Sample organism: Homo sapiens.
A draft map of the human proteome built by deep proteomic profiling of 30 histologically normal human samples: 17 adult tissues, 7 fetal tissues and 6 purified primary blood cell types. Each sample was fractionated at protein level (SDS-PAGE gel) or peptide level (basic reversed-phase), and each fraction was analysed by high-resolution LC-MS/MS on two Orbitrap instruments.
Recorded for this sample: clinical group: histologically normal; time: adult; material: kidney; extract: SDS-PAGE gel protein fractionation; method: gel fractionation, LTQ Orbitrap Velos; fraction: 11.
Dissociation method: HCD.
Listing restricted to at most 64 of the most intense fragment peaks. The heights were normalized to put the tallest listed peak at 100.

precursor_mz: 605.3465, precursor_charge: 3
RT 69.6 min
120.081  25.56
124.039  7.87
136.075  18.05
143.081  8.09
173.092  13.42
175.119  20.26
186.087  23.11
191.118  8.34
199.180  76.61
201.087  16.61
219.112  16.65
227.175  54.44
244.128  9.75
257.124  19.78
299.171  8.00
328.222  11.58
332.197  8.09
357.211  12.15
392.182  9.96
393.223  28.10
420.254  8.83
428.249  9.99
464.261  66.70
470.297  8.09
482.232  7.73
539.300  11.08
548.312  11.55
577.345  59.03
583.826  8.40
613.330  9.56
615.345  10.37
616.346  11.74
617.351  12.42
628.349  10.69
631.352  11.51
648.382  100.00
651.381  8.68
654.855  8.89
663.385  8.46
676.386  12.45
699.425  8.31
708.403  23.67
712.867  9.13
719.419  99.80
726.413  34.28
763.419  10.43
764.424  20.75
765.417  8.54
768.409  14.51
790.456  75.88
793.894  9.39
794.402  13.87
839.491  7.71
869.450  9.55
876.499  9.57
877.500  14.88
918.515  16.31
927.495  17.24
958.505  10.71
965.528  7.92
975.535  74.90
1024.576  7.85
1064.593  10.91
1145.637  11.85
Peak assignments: Imm-F at 120.081, internal AA at 143.081, internal TA at 173.092, y1 at 175.119, internal QG at 186.087, internal AF-CO at 191.118, a2 at 199.180, internal AF at 219.112, b2 at 227.175, internal TAA at 244.128, internal AQG at 257.124, internal QGI at 299.171, b3 at 328.222, internal LAF at 332.197, internal LTAA at 357.211, y3 at 393.223, y4 at 464.261, b5 at 470.297, y5 at 577.345, y6-NH3 at 631.352, y6 at 648.382, b7-H2O at 651.381, y7 at 719.419, b8 at 726.413, y8 at 790.456, b9 at 839.491, y9 at 918.515, y10-NH3 at 958.505, y10 at 975.535, b11 at 1024.576, y12 at 1145.637
Suggested sequence: ILTAAAQGIGQAAALAFAR [0.99]
PTMs: none
Theoretical neutral mass: 1813.0210 Da
Mass error: -1.8 ppm
Matched intensity: 71%
Backbone bonds with an ion: 14 of 18
Order not shown by the fragments: A6-Q7, F17-A18